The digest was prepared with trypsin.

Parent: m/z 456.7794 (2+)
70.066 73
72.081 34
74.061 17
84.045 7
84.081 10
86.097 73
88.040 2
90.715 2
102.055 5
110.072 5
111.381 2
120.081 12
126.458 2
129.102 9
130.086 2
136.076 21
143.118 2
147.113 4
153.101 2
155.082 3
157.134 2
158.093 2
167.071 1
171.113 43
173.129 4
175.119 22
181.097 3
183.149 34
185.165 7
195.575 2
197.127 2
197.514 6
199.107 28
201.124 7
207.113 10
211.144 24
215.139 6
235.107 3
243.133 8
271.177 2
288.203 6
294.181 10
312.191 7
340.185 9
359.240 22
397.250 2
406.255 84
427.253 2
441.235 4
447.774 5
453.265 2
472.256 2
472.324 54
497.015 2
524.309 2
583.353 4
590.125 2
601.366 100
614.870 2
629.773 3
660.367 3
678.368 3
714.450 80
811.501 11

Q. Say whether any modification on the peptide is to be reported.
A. None to report.

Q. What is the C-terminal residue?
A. R (arginine).

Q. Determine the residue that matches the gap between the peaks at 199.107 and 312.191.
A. The gap comes to 113.084. The residue that fits is leucine or isoleucine (L/I), residue mass 113.084.

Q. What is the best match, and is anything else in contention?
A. TPLELAIR 99%

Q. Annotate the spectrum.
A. 175.119 [y1]; 288.203 [y2]; 359.240 [y3]; 472.324 [y4]; 601.366 [y5]; 714.450 [y6]; 811.501 [y7]; 406.255 [y7 2+]; 199.107 [b2]; 312.191 [b3]; 441.235 [b4]; 158.093 [y1-NH3]; 271.177 [y2-NH3]; 583.353 [y5-H2O]; 397.250 [y7-H2O 2+]; 181.097 [b2-H2O]; 294.181 [b3-H2O]; 74.061 [a1]; 171.113 [a2]; 447.774 [precursor-H2O 2+]; 183.149 [int PL-CO]; 211.144 [int PL]; 215.139 [int LE-CO]; 243.133 [int LE]; 340.185 [int PLE]; 427.253 [int LELA]; 524.309 [int PLELA]; 70.066 [imm P]; 84.045 [imm E-H2O]; 86.097 [imm L/I]; 102.055 [imm E]

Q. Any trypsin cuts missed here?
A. None.

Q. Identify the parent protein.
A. Phosphoketolase (SMACR_06396, A0A8S8ZI62), residues 743 to 750.